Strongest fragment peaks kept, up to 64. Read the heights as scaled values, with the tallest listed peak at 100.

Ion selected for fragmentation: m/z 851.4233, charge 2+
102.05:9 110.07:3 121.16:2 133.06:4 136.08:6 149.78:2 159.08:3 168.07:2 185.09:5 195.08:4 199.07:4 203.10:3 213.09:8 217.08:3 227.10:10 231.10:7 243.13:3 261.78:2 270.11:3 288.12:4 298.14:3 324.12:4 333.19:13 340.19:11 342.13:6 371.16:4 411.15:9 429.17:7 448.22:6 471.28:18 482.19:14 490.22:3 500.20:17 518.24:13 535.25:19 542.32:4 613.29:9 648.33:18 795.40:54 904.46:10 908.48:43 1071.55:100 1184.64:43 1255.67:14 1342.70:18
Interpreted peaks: 1071.55 is y_9; 795.40 is y_7; 908.48 is y_8; 1184.64 is y_10; 535.25 is y_5; 648.33 is y_6; 1342.70 is y_12; 500.20 is b_5-H2O; 1255.67 is y_11; 333.19 is y_3; 102.05 is a_1; 613.29 is b_6-H2O; 213.09 is b_2-H2O; 231.10 is b_2; 342.13 is b_3-H2O; 448.22 is y_4; 136.08 is Imm-Y; 288.12 is int ESA; 199.07 is int ES-H2O; 270.11 is int ESA-H2O; 217.08 is int ES; 159.08 is int SA; 203.10 is a_2
Candidate: ETESAIYIFISDTGR [firm]
Precursor error: +3.7 ppm
Share of listed intensity explained: 75%
Bond coverage: 11 of 14
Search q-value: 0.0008
Precursor neutral mass: 1700.832 Da
Residues the ladder does not order: E1-T2, T13-R15

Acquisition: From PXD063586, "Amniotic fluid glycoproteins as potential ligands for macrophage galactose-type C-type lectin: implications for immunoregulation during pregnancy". organism=Homo sapiens. Recorded for this sample: material: amniotic fluid. Proteolytic enzyme: trypsin. The measurements were made on Orbitrap Exploris 480.